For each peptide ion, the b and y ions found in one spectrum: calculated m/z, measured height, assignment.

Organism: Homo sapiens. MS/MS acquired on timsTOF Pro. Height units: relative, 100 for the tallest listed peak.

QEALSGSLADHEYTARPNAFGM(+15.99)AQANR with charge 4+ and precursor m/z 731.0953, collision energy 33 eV
258.108:43 b2; 329.146:46 b3;
488.258:42 y4; 529.262:55 b5;
555.265:32 b11^2; 559.295:15 y5;
673.315:57 b7; 674.831:59 y12^2;
701.318:44 b13^2; 706.330:90 y6;
710.349:9 y13^2; 760.873:41 y14^2;
763.352:46 y7; 842.405:45 y15^2;
857.436:21 b9; 865.411:100 b16^2;
906.926:57 y16^2; 910.420:38 y8;
975.455:99 y17^2; 1068.487:52 y19^2;
1192.553:21 y11

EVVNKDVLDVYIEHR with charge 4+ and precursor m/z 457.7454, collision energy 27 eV
312.178:66 y2; 328.187:80 b3;
441.220:68 y3; 442.230:64 b4;
466.235:83 y7^2; 522.777:99 y8^2;
554.305:80 y4; 556.303:83 b10^2;
570.325:39 b5; 685.352:41 b6;
717.368:100 y5; 784.420:49 b7;
816.436:50 y6; 827.428:58 b14^2;
931.463:52 y7

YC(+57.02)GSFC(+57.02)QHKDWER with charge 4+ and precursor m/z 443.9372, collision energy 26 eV
303.138:49 y4^2; 304.162:51 y2;
381.123:39 b3; 435.714:43 y6^2;
490.241:100 y3; 579.759:35 y8^2;
605.268:56 y4; 615.223:40 b5;
653.293:53 y9^2; 696.809:39 y10^2;
725.320:38 y11^2; 733.363:31 y5;
870.422:85 y6; 998.480:51 y7

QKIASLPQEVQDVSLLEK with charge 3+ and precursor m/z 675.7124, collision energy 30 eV
257.161:70 b2; 276.155:80 y2;
433.758:66 b8^2; 441.282:61 b4;
466.258:80 y8^2; 498.280:80 b9^2;
502.324:100 y4; 515.793:94 y9^2;
528.314:46 b5; 547.814:80 b10^2;
589.356:76 y5; 641.398:61 b6;
669.357:91 b12^2; 688.424:61 y6;
692.870:24 y12^2; 738.451:28 b7;
749.412:23 y13^2; 762.407:57 b14^2;
803.451:41 y7; 866.509:52 b8;
931.509:87 y8; 995.552:83 b9;
1030.578:67 y9; 1094.620:8 b10;
1159.620:68 y10

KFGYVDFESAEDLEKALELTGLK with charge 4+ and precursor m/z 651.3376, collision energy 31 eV
418.266:77 y4; 486.808:36 y9^2;
496.255:86 b4; 531.350:51 y5;
551.329:66 y10^2; 595.324:61 b5;
660.393:54 y6; 665.385:89 y12^2;
710.351:58 b6; 729.906:51 y13^2;
765.425:51 y14^2; 773.477:55 y7;
808.941:100 y15^2; 844.514:54 y8;
857.419:76 b7; 873.462:19 y16^2;
972.609:56 y9

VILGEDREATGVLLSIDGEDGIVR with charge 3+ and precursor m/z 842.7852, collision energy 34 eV
326.244:40 b3; 383.265:35 b4;
387.271:23 y3; 444.293:35 y4;
487.251:18 y9^2; 512.308:19 b5;
559.320:20 y5; 571.296:39 b11^2;
587.309:29 y11^2; 620.830:49 b12^2;
643.851:43 y12^2; 677.372:100 b13^2;
688.362:30 y6; 733.914:34 b14^2;
745.384:73 y7; 777.430:32 b15^2;
860.411:74 y8; 891.486:25 b17^2;
912.479:40 b8; 919.997:35 b18^2;
973.495:18 y9; 983.516:7 b9;
984.518:13 b19^2; 1008.024:47 y19^2;
1060.527:37 y10; 1070.542:17 b21^2;
1084.563:23 b10; 1101.056:25 y21^2;
1141.585:36 b11; 1157.598:24 y22^2;
1173.611:16 y11; 1240.653:14 b12;
1286.695:19 y12; 1353.737:20 b13

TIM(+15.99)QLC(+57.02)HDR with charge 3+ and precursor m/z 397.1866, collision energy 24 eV
290.146:58 y2; 362.174:44 b3;
427.205:56 y3; 488.210:100 y7^2;
587.235:77 y4; 700.320:29 y5;
828.378:47 y6; 975.414:36 y7

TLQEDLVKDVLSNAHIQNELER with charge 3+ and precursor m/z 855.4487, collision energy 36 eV
304.162:43 y2; 343.198:38 b3;
417.246:70 y3; 472.240:59 b4;
519.770:100 y8^2; 546.288:31 y4;
555.289:61 y9^2; 587.267:52 b5;
612.310:64 y10^2; 627.851:42 b11^2;
655.826:77 y11^2; 660.331:38 y5;
671.367:50 b12^2; 700.351:60 b6;
712.368:59 y12^2; 788.390:7 y6;
799.420:39 b7; 819.416:72 y14^2;
832.436:63 b15^2; 883.463:59 y15^2;
888.978:46 b16^2; 901.474:56 y7;
927.515:54 b8; 932.997:17 y16^2;
1038.533:24 y8; 1047.053:54 y18^2;
1109.570:34 y9; 1111.574:50 y19^2;
1175.604:37 y20^2; 1223.613:50 y10

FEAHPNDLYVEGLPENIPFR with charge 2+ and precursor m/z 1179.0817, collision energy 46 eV
277.118:80 b2; 485.214:50 b4;
696.310:62 b6; 811.337:100 b7;
872.462:83 y7; 1087.484:78 b9

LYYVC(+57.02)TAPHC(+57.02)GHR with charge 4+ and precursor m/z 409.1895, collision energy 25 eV
277.155:11 b2; 312.178:30 y2;
333.648:35 y5^2; 369.199:26 y3;
382.174:100 y6^2; 440.218:26 b3;
468.217:34 y8^2; 529.230:43 y4;
548.232:44 y9^2; 597.766:19 y10^2;
666.289:39 y5; 763.342:54 y6;
834.379:28 y7; 935.426:18 y8;
1095.457:22 y9

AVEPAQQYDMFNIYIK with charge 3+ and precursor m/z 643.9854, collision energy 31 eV
260.197:92 y2; 397.208:65 b4;
423.260:52 y3; 464.752:68 y7^2;
536.344:36 y4; 596.304:18 b6;
650.387:100 y5; 724.362:74 b7;
797.456:42 y6; 880.422:40 y14^2;
887.426:39 b8; 928.496:36 y7;
1002.453:78 b9; 1043.523:7 y8;
1334.645:45 y10